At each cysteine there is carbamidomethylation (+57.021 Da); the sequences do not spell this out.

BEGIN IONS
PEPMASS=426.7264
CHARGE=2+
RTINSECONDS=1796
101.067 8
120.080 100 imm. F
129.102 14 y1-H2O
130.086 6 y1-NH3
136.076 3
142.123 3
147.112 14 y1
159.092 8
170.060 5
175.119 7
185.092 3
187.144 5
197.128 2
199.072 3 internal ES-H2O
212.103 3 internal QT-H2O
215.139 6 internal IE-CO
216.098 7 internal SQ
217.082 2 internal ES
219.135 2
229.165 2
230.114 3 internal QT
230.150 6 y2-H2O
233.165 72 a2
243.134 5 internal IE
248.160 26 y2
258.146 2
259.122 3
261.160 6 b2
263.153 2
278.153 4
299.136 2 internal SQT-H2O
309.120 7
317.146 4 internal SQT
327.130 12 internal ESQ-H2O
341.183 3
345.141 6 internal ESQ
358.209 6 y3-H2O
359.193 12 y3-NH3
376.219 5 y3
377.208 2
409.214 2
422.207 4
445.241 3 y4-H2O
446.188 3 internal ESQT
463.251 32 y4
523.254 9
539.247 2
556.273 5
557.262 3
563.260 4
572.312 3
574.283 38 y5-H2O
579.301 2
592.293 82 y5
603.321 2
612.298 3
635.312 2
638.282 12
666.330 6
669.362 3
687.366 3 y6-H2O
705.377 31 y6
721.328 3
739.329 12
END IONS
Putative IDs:
* FIESQTK, probability 99%
Chemical formula: C38H61N9O13; Explained intensity: 77%; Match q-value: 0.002; Measured neutral mass: 851.438 Da; Order not shown by the fragments: none

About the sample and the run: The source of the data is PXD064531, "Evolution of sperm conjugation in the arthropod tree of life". Sample conditions: organism: Cuerna striata; material: spermatostyles (pooled from several males); extract: SDS-PAGE gel slice, in-gel tryptic digest; fraction: gel slice 2. Protein digestion was performed with trypsin. The peptides were measured on Orbitrap Fusion Lumos.